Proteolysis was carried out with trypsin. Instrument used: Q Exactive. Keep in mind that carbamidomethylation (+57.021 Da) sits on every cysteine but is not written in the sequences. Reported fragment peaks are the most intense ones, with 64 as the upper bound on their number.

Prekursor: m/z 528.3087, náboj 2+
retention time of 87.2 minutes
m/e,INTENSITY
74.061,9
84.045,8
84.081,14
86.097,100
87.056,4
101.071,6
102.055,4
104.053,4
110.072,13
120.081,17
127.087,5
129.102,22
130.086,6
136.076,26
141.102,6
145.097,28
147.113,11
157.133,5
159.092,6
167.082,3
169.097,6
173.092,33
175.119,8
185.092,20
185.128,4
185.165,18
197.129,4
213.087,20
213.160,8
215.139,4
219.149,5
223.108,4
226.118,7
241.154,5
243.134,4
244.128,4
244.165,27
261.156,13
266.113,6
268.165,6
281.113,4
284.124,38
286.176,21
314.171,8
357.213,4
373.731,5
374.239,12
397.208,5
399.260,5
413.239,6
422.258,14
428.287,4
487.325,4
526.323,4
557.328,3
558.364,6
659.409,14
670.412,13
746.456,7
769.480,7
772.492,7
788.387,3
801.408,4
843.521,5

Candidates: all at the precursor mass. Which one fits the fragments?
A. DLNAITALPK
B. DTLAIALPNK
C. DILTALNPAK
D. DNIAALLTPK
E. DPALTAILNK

Option E, DPALTAILNK.

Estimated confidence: 99%
Assignments:
m/z 74.061: imm(T)
m/z 84.081: imm(K-NH3)
m/z 86.097: imm(L/I)
m/z 87.056: imm(N)
m/z 129.102: y(1)-H2O
m/z 130.086: y(1)-NH3
m/z 147.113: y(1)
m/z 185.092: a(2)
m/z 213.087: b(2)
m/z 244.128: y(2)-NH3
m/z 261.156: y(2)
m/z 266.113: b(3)-H2O
m/z 284.124: b(3)
m/z 357.213: y(3)-NH3
m/z 374.239: y(3)
m/z 397.208: b(4)
m/z 399.260: internal-LTAI
m/z 487.325: y(4)
m/z 558.364: y(5)
m/z 659.409: y(6)
m/z 772.492: y(7)
Likely interfering peptide: TALVLEALPK (2+), giving b(2) 173.092, y(2) 244.165, b(3) 286.176, y(4) 428.287, y(5) 557.328, y(6) 670.412, y(7) 769.480